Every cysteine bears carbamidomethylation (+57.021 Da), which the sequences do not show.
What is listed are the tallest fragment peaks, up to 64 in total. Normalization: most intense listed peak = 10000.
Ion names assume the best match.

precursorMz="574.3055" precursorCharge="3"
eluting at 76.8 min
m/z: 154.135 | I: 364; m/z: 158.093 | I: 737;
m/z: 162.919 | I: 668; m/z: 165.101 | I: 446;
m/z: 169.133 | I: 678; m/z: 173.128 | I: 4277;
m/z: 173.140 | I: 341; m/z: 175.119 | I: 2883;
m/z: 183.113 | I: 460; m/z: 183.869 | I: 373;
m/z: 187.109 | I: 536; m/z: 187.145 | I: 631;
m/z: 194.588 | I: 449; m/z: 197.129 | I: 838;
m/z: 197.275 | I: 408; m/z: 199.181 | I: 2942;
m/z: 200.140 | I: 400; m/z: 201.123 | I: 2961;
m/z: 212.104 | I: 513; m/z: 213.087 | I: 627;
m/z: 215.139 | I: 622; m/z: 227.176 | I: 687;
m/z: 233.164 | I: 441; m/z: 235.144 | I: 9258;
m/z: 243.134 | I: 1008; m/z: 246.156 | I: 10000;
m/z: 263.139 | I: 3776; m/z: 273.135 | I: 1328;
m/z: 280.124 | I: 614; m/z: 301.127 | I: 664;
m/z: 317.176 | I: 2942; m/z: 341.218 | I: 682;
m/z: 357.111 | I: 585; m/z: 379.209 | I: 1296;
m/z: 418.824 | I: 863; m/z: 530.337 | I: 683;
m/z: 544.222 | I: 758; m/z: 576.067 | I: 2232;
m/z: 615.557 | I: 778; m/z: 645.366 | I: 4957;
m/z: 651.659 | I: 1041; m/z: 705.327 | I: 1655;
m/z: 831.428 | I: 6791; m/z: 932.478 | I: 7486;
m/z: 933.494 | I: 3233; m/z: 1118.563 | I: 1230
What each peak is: y1 +R (175.119) | y2 +A (246.156) | y6 (645.366) | y8 +GE (831.428) | y9 +T (932.478) | y10 +W (1118.563) | b2 +YV (263.139) | y1-NH3 (158.093) | a2 (235.144) | internal LI-CO (199.181) | internal LI (227.176) | internal NW-CO (273.135) | internal NW (301.127) | internal LIN (341.218)
Possible sequences:
- YVLINWTGEGVKDAR (99%)
Formula: C78H121N21O23
Error: +0.1 ppm
Bonds covered: 7 of 14
Precursor neutral mass: 1719.895 Da

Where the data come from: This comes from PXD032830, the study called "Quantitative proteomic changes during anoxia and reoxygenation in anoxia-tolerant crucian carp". Conditions of this sample: organism: Carassius carassius. The proteins had been digested by trypsin. The peptides were measured on Q Exactive.